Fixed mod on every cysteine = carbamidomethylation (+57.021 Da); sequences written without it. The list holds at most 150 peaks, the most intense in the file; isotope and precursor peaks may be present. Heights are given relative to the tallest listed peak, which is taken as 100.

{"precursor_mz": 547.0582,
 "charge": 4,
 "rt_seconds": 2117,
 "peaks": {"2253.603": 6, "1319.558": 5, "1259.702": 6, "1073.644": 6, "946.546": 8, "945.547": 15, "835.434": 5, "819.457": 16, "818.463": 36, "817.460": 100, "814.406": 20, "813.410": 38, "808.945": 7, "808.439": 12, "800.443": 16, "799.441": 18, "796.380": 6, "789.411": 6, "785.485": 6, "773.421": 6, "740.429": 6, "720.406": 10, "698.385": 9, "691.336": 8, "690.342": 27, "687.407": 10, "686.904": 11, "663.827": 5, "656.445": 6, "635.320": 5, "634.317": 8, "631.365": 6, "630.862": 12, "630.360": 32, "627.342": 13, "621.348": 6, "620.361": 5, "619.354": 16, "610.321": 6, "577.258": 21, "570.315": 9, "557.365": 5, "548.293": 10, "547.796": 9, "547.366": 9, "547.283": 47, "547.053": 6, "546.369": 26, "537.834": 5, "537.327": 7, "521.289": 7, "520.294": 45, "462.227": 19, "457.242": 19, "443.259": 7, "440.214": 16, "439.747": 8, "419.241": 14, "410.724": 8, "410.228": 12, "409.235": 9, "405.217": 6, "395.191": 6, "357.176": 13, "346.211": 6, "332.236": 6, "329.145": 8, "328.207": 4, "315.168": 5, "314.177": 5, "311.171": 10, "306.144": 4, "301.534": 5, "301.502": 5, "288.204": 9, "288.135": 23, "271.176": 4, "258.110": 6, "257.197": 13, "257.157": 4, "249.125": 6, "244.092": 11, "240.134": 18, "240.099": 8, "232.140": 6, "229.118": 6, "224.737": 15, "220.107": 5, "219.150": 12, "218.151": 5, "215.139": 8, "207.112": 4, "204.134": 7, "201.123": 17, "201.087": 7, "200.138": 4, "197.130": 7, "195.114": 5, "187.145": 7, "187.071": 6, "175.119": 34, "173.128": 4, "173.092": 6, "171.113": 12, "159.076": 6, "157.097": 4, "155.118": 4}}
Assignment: KAEQLGADLGEKKPTVTMLR
Match probability: 99%
Elemental formula: C94H165N27O30S; Bonds covered: 16 of 19; Stretches of unproven order: K1-A2, E3-Q4, G10-E11
Assignments: 817.46: y7 | 520.29: y4 | 813.41: b8 | 818.46: y7 M+1 | 175.12: y1 | 630.36: y11++ | 814.41: b8 M+1 | 457.24: b4 | 799.44: y7-H2O | 201.12: int TV | 800.44: y7-H2O M+1 | 619.35: y5 | 440.21: b4-NH3 | 945.55: y8 | 419.24: y3 | 257.20: int KK | 357.18: int LGAD | 627.34: b6 | 808.44: y15++ | 171.11: int LG | 630.86: y11++ M+1 | 244.09: int GAD | 686.90: y12++ | 720.41: y6 | 311.17: b3-H2O | 687.41: y12++ M+1 | 698.39: b7 | 409.24: y7++ | 288.20: y2 | 570.32: b5 | 946.55: y8 M+1 | 240.10: int EQ-H2O | 329.15: int AEQ | 201.09: int AE | 808.95: y15++ M+1 | 443.26: int GEKK | 537.33: y9++ | 796.38: b8-NH3 | 187.07: int AD | 173.09: int AE-CO | 229.12: int DL | 547.05: p++++ | 258.11: int EQ | 1259.70: y11 | 159.08: int AD-CO | 631.37: y11++ M+2 | 1073.64: y9 | 610.32: b6-NH3 | 621.35: y11-H2O++ | 315.17: int GEK | 314.18: b6++ | 537.83: y9++ M+1 | 620.36: y5 M+1 | 200.14: b2 | 271.18: y2-NH3 | 173.13: int TV-CO

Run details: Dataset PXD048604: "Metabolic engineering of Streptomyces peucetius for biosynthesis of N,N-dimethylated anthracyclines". The sample analysed here came from Streptomyces peucetius subsp. caesius. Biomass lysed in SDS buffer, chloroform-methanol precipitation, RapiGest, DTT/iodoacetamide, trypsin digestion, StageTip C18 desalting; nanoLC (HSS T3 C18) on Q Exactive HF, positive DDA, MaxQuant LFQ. Proteolytic enzyme: trypsin. Mass spectrometer: Q Exactive HF. Fragmentation method: HCD.